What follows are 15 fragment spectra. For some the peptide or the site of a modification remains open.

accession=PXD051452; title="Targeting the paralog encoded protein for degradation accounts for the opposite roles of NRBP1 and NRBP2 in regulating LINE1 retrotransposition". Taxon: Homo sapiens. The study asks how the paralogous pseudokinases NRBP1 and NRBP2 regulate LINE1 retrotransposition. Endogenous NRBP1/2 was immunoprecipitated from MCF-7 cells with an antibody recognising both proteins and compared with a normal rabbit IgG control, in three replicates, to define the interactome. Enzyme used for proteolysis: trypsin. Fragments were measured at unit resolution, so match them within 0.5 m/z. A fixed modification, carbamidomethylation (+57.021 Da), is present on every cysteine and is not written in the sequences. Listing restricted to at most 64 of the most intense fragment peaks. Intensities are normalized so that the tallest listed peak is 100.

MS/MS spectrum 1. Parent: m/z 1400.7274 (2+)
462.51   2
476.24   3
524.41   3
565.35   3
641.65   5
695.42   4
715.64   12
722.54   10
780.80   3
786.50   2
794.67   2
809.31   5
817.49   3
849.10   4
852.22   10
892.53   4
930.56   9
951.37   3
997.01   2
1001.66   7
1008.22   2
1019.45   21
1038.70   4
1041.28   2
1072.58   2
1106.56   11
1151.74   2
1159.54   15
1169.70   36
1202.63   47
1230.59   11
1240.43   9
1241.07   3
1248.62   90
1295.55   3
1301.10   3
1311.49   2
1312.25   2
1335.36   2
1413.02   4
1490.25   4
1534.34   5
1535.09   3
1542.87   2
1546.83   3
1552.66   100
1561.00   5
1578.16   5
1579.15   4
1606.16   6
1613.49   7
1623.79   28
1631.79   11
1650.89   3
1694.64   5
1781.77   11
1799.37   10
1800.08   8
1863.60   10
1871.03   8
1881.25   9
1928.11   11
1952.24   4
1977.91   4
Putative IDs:
1. [Delta:H(2)C(2)]-LASVPAGGAVAVSAAPGSAAPAAGSAPAAAEEK	fairly high, 85%
Peak labels: 1552.66 = y18; 1248.62 = b15; 1202.63 = y29 2+; 1169.70 = y13; 1623.79 = y19; 1019.45 = b12; 1159.54 = b14-H2O; 715.64 = y7; 1631.79 = b20; 1106.56 = b13; 1781.77 = y21; 1928.11 = b24; 1230.59 = b15-H2O; 722.54 = a9; 1240.43 = y14; 930.56 = y10; 1881.25 = y22; 1800.08 = b22; 1871.03 = b23; 1561.00 = b19; 892.53 = a11; 565.35 = b6; 1311.49 = y15; 1072.58 = y12; 1542.87 = b19-H2O; 786.50 = y8

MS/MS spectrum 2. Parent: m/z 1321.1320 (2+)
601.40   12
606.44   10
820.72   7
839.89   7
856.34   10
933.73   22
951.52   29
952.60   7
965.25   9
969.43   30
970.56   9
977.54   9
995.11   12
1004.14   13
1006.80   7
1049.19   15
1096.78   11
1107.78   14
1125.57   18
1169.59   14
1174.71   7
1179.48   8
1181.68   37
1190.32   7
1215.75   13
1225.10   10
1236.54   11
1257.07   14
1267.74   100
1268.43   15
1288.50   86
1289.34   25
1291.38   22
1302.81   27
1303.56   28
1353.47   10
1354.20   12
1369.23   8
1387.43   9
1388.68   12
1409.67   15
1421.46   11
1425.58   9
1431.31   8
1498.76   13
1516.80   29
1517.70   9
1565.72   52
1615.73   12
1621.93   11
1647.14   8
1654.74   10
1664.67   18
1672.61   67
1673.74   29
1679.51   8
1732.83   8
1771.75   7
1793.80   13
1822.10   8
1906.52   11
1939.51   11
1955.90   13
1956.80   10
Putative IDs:
1. LEGDLTGPSVGVEVPDVELECP[Oxidation]DAK	medium, 70%
Peak labels: 1288.50 = y11; 1672.61 = y15; 1565.72 = b16; 969.43 = b10; 1673.74 = y15 13C; 951.52 = b10-H2O; 1289.34 = y11 13C; 1664.67 = b17; 1125.57 = b12; 1793.80 = b18; 1955.90 = y18; 1615.73 = y14; 1236.54 = b13-H2O; 1654.74 = y15-H2O; 1956.80 = y18 13C; 970.56 = b10 13C; 1006.80 = y19 2+; 1771.75 = y16; 952.60 = b10-H2O 13C

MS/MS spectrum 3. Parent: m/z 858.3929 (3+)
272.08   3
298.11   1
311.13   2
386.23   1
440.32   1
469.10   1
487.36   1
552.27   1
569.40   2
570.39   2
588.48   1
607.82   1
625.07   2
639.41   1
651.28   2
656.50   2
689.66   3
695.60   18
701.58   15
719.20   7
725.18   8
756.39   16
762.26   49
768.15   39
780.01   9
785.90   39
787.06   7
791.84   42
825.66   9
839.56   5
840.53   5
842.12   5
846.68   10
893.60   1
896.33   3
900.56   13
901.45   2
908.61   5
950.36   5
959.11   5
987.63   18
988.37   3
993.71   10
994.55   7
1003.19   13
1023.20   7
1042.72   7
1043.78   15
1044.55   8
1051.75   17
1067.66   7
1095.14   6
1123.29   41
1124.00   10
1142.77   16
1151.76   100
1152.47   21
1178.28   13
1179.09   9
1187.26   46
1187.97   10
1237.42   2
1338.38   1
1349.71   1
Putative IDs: unidentified

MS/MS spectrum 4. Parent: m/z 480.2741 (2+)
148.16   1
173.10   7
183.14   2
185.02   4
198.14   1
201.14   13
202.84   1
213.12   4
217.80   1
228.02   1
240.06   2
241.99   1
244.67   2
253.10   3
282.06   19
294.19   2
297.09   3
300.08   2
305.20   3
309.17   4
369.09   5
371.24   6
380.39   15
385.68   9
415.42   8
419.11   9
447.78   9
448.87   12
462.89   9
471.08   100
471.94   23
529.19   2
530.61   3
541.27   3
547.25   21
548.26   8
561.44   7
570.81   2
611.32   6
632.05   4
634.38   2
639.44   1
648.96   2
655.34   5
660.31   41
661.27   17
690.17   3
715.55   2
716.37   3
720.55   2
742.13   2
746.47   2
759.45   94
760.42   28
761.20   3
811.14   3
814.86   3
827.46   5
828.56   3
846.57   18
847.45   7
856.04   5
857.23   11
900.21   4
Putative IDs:
1. LSVLQE[Methyl]EK	low, 45%
2. LSVLQEE[Methyl]K	low, 45%
The doubt is over which residue is modified.
Peak labels (top candidate): 471.08 = p-H2O 2+; 759.45 = y6; 660.31 = y5; 760.42 = y6 13C; 547.25 = y4; 282.06 = b3-H2O; 846.57 = y7; 661.27 = y5 13C; 380.39 = y6 2+; 201.14 = b2; 419.11 = y3; 548.26 = y4 13C; 173.10 = a2; 847.45 = y7 13C; 541.27 = b5; 183.14 = b2-H2O; 300.08 = b3; 529.19 = y4-H2O

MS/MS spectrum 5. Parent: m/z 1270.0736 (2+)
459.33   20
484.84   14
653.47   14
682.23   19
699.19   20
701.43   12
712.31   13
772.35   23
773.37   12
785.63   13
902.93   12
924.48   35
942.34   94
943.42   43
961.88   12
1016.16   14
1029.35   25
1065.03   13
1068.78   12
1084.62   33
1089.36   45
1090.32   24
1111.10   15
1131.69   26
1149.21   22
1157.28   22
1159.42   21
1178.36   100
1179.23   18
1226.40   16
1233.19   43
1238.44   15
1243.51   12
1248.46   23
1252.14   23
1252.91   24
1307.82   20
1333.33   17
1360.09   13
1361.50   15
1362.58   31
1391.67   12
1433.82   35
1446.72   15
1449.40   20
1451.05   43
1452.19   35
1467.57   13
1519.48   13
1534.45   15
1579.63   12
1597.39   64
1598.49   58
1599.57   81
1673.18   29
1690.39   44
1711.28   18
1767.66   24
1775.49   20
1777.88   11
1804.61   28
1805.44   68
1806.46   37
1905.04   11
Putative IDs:
1. DKPSGDTAAVFE[Methyl]EGGDVDDLLDM[Oxidation]I	very low, 30%
2. DKPSGDTAAVFEE[Methyl]GGDVDDLLDM[Oxidation]I	very low, 10%
The doubt is over which residue is modified.
Peak labels (top candidate): 1178.36 = y11; 942.34 = b10; 1597.39 = y14; 1598.49 = y14 13C; 1089.36 = b11; 943.42 = b10 13C; 1804.61 = b18; 1090.32 = b11 13C; 1767.66 = y16; 772.35 = b8; 1179.23 = y11 13C; 1361.50 = b13; 1579.63 = y14-H2O; 773.37 = b8 13C; 902.93 = b18 2+

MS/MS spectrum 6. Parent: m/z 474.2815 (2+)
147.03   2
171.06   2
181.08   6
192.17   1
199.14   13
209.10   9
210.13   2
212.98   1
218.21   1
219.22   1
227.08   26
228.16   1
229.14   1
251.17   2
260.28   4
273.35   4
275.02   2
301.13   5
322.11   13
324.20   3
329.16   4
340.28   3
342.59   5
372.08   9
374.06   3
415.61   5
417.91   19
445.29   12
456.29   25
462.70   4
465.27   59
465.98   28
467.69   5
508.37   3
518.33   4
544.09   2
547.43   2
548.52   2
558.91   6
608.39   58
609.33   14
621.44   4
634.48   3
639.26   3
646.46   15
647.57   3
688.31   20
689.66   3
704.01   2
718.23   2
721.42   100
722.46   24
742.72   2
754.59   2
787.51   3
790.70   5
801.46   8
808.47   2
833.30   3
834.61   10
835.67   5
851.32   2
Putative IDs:
1. [Delta:H(2)C(2)]-LSIYNALK	medium, 70%
Peak labels: 721.42 = y6; 465.27 = p-H2O 2+; 608.39 = y5; 227.08 = b2; 722.46 = y6 13C; 688.31 = b6; 609.33 = y5 13C; 199.14 = a2; 322.11 = b3-H2O; 445.29 = y4; 209.10 = b2-H2O; 801.46 = b7; 260.28 = y2; 340.28 = b3

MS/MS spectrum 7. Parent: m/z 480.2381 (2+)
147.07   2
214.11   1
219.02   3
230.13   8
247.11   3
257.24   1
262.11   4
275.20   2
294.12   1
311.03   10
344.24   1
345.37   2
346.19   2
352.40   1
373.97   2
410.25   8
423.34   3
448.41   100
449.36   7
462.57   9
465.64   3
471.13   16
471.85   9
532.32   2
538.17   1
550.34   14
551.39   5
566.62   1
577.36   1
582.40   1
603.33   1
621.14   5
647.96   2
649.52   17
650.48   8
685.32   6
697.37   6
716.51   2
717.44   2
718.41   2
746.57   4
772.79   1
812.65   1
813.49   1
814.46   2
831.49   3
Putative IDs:
1. M[Oxidation]M[Dioxidation]VAGFKK	fairly high, 90%
Peak labels: 649.52 = y6; 471.13 = p-H2O 2+; 550.34 = y5; 311.03 = b2; 410.25 = b3; 650.48 = y6 13C; 685.32 = b6; 551.39 = y5 13C; 275.20 = y2

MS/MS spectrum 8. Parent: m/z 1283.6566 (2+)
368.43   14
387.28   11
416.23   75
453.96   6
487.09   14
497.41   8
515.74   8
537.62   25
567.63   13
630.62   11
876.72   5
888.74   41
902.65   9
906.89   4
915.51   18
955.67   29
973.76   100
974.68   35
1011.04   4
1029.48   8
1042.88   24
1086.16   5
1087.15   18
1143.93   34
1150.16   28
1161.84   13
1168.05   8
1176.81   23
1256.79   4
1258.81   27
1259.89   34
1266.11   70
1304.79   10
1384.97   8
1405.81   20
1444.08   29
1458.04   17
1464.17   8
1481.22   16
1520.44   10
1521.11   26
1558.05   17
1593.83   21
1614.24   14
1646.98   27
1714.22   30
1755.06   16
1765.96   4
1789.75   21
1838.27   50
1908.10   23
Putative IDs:
1. LTTVLNSGFLDEW[Trp->Kynurenin]LTLEDVPSGR	low, 40%
Peak labels: 973.76 = y9; 416.23 = y4; 1838.27 = y16; 974.68 = y9 13C; 1259.89 = y11-NH3; 955.67 = y9-H2O; 1258.81 = y11-H2O; 1521.11 = y13; 1908.10 = y17-NH3; 1176.81 = y21 2+; 1593.83 = b14; 1405.81 = y12; 915.51 = b9-H2O; 1161.84 = b11; 387.28 = a4; 630.62 = y6; 497.41 = y5-H2O; 1029.48 = b10-NH3; 515.74 = y5; 1011.04 = y18-H2O 2+

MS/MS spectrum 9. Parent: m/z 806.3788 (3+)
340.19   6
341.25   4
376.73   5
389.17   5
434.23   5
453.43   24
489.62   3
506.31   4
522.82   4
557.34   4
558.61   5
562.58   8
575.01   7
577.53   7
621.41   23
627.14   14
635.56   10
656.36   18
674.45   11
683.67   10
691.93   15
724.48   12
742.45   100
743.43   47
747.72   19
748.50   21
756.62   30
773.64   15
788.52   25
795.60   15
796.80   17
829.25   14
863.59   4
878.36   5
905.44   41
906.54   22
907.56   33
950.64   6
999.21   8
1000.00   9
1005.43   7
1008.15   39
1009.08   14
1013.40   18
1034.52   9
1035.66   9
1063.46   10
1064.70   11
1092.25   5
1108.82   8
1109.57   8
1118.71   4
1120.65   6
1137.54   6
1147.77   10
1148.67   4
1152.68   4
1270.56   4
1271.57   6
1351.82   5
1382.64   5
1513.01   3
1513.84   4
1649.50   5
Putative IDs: none found

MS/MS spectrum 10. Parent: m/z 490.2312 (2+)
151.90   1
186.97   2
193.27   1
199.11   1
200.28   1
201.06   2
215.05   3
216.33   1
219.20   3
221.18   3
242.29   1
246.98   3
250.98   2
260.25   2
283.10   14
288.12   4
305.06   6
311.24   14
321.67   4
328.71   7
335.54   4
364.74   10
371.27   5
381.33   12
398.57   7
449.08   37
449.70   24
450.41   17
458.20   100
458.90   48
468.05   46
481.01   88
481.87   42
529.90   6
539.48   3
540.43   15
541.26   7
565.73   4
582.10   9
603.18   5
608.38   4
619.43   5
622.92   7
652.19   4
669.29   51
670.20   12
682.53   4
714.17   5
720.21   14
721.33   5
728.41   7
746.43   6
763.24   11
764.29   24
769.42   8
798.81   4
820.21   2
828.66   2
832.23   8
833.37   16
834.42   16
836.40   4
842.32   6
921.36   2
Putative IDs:
1. M[Oxidation]YEE[Methyl]HLK	fairly high, 85%
Peak labels: 481.01 = p-H2O 2+; 669.29 = y5; 833.37 = b6; 540.43 = y4; 311.24 = b2; 283.10 = a2; 720.21 = b5; 670.20 = y5 13C; 721.33 = b5 13C; 260.25 = y2

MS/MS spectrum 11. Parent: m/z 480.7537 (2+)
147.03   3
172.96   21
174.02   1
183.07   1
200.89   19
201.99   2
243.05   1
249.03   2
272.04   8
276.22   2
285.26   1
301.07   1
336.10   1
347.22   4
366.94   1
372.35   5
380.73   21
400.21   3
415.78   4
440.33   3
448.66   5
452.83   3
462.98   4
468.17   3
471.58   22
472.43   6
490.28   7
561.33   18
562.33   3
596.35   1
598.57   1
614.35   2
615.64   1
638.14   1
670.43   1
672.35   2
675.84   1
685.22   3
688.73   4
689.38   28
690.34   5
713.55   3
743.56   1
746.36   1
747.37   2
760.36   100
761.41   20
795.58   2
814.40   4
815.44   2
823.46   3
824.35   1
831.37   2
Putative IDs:
1. SLAQAE[Methyl]AEK	fairly high, 90%
Peak labels: 760.36 = y7; 689.38 = y6; 471.58 = p-H2O 2+; 380.73 = y7 2+; 761.41 = y7 13C; 561.33 = y5; 272.04 = b3; 490.28 = y4; 690.34 = y6 13C; 814.40 = b8; 347.22 = y3; 562.33 = y5 13C; 400.21 = b4; 685.22 = b7; 147.03 = y1; 815.44 = b8 13C

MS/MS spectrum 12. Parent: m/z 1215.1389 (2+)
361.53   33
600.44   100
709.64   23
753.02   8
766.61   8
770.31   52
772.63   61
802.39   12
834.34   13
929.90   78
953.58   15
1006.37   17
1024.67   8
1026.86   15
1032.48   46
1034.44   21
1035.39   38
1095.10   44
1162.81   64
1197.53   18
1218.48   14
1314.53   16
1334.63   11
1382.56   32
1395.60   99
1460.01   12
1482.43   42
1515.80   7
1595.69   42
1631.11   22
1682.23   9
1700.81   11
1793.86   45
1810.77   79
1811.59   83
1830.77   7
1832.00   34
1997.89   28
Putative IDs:
1. [Acetyl]-DLSAAGIGLLAAATQSLSM[Oxidation]PASLGR	low, 40%
Peak labels: 600.44 = y6; 1395.60 = b15; 1162.81 = y11; 1595.69 = b17; 1482.43 = b16; 1997.89 = b21; 1034.44 = y10; 1006.37 = b11-H2O; 953.58 = b10; 834.34 = y8; 1334.63 = y13; 1024.67 = b11

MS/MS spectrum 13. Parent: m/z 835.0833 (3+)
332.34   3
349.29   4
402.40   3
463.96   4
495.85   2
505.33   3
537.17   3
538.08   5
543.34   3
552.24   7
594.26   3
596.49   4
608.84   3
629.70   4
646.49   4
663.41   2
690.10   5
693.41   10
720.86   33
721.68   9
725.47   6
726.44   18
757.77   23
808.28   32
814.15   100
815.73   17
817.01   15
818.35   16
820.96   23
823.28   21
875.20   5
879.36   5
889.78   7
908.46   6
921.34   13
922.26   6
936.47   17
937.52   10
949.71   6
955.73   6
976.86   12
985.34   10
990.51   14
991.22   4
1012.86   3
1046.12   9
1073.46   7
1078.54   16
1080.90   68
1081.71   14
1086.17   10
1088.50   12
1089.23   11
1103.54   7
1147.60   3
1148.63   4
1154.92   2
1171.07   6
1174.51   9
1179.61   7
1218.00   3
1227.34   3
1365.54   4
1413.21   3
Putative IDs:
1. [Delta:H(2)C(2)]-QGHWQIVDLLLTHGADVNM[Oxidation]ADK	fairly high, 85%
Peak labels: 808.28 = y7; 757.77 = y14 2+; 936.47 = y9; 1078.54 = y19 2+; 990.51 = b8; 921.34 = y17 2+; 693.41 = y6; 1086.17 = b19 2+; 937.52 = y9 13C; 985.34 = y18 2+; 1174.51 = y11; 1073.46 = y10; 1103.54 = b9; 955.73 = b17 2+; 879.36 = y8; 349.29 = b3; 1012.86 = b18 2+; 594.26 = y5; 663.41 = b5; 495.85 = b8 2+

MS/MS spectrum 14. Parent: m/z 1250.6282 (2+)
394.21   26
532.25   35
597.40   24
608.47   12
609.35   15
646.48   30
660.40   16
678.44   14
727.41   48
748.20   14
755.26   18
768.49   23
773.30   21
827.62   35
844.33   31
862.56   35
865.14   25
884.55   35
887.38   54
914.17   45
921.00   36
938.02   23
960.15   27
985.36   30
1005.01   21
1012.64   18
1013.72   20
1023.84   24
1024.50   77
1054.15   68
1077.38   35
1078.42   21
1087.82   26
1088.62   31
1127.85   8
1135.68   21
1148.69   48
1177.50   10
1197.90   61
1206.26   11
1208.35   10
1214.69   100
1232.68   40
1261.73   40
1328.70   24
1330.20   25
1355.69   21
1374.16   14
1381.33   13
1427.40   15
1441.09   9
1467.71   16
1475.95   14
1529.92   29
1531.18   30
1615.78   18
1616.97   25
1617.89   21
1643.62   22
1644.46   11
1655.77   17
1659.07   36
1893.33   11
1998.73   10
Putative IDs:
1. [Delta:H(2)C(2)]-FGYVDFESAEDLEKALELTGLK	fairly high, 85%
Peak labels: 1214.69 = y11; 1024.50 = b9-H2O; 1054.15 = y19 2+; 727.41 = a6; 921.00 = b16 2+; 884.55 = b7; 844.33 = y8; 1529.92 = y14; 394.21 = b3; 1616.97 = y15; 938.02 = y17-H2O 2+; 1135.68 = y20 2+; 1617.89 = y15 13C; 773.30 = y7; 755.26 = b6; 660.40 = y6; 608.47 = b5

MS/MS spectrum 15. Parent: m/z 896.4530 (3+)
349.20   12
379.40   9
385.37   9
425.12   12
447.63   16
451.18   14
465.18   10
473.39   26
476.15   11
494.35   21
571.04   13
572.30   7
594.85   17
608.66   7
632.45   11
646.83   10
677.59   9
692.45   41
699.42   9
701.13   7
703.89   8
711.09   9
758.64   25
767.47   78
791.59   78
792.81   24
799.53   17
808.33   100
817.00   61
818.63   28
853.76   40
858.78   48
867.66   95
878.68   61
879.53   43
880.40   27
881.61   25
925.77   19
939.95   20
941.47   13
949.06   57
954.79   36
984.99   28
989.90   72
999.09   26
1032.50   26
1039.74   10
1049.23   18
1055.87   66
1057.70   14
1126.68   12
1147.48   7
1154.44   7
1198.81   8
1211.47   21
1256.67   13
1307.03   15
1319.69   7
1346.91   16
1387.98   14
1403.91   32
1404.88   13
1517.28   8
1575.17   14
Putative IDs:
1. NE[Methyl]DEDSPNKLYTLVTYVPVTTFK	very low, 10%
2. NEDE[Methyl]DSPNKLYTLVTYVPVTTFK	very low, 10%
3. NEDEDSPNK[Methyl]LYTLVTYVPVTTFK	very low, 5%
The doubt is over which residue is modified.
Peak labels (top candidate): 808.33 = b14-H2O 2+; 867.66 = b15 2+; 791.59 = y7; 767.47 = b13 2+; 989.90 = b17-H2O 2+; 1055.87 = y9; 817.00 = b14 2+; 949.06 = b16 2+; 858.78 = y22 3+ or b15-H2O 2+; 692.45 = y6; 954.79 = y8; 758.64 = b13-H2O 2+; 711.09 = b12 2+; 1147.48 = b20 2+; 1319.69 = b11